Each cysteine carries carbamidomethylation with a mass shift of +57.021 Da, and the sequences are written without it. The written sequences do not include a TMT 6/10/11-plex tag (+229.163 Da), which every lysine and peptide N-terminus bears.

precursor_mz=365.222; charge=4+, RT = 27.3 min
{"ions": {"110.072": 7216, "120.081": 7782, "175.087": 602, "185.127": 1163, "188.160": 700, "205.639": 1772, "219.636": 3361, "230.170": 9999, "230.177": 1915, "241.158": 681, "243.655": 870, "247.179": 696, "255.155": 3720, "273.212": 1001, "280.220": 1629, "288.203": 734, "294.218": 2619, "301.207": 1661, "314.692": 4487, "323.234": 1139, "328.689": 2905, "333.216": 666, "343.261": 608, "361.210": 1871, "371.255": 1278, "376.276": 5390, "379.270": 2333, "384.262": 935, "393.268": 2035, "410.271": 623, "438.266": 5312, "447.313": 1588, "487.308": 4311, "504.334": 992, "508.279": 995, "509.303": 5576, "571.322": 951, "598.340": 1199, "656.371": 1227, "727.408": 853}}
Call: AHAFAVQQK, high
Modifications: only the fixed ones; Matched intensity: 65%; Bond coverage: 7 of 8; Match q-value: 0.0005; Protein: Plectin (PLEC, Q15149); Residues: 2190-2198; Protein's organism: Homo sapiens; Neutral mass: 1456.859 Da; Order not fixed by the main ion series: V6-Q7
Labelled peaks:
ion	m/z
Imm-H	110.072
Imm-F	120.081
b2^2	219.636
intact tag	230.170
b3^2	255.155
a1	273.212
b1	301.207
b4^2	328.689
y1	376.276
a2	410.271
b2	438.266
y2-NH3	487.308
y2	504.334
b3	509.303
b4	656.371
b5	727.408

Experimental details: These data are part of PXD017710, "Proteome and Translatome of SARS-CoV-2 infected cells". The sample was taken from Homo sapiens. Sample conditions: run type: fraction series; material: cells; fraction: 7. Protein digestion was performed with trypsin. MS2 spectra: HCD, acquired on Q Exactive HF.